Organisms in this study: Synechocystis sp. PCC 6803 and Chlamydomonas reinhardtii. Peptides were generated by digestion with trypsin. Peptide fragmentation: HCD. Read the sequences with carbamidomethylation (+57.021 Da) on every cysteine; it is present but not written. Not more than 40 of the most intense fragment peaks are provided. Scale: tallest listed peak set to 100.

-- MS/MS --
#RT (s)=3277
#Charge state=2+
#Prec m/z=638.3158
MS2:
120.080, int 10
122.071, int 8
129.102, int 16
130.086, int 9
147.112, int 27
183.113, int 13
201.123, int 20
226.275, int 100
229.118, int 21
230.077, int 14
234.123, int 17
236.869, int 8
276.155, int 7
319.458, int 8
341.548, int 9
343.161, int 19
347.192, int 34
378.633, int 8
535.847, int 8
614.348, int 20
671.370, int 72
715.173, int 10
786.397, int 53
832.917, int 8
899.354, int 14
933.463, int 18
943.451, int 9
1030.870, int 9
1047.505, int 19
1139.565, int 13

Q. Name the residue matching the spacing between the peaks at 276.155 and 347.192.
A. Delta = 71.037; match: alanine (A) (residue mass 71.037).

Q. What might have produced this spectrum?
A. LDNFDGPAVAEK (confident)

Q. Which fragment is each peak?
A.
120.080  imm. F
129.102  y1-H2O+
130.086  y1-NH3+
147.112  y1+
201.123  a2+
229.118  b2+
230.077  DN internal
276.155  y2+
343.161  b3+
347.192  y3+
614.348  y6+
671.370  y7+
786.397  y8+
933.463  y9+
1047.505  y10+